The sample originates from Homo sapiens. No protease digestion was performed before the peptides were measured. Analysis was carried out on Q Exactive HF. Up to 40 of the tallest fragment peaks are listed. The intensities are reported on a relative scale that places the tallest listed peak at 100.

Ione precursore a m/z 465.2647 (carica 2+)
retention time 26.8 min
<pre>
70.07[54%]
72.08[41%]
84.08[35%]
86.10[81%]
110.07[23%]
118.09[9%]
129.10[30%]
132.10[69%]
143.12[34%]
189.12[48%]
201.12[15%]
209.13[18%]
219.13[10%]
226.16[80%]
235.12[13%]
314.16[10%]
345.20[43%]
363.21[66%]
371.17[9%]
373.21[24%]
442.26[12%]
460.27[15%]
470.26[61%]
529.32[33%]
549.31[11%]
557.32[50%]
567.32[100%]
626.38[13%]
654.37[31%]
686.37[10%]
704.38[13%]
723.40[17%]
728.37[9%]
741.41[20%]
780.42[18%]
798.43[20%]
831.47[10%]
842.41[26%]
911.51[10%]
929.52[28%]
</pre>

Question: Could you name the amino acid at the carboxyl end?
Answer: L/I (leucine or isoleucine).

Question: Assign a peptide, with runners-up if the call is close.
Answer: KPHPPPSGL
P(correct): 98%

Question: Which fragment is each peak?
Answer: 70.07 (immonium P), 84.08 (immonium K-NH3), 86.10 (immonium L/I), 110.07 (immonium H), 132.10 (y1), 189.12 (y2), 209.13 (b2-NH3), 226.16 (b2), 235.12 (int PH), 345.20 (b3-H2O), 363.21 (b3), 373.21 (y4), 442.26 (b4-H2O), 460.27 (b4), 470.26 (y5), 529.32 (a5), 549.31 (y6-H2O), 557.32 (b5), 567.32 (y6), 626.38 (a6), 654.37 (b6), 686.37 (y7-H2O), 704.38 (y7), 723.40 (b7-H2O), 741.41 (b7), 780.42 (b8-H2O), 798.43 (b8), 929.52 (precursor)

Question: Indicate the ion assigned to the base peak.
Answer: Peak m/z 567.32 -> y6: the last 6 residues (PPPSGL), charge 1+.

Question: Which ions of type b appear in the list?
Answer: b2, b3, b4, b5, b6, b7 and b8.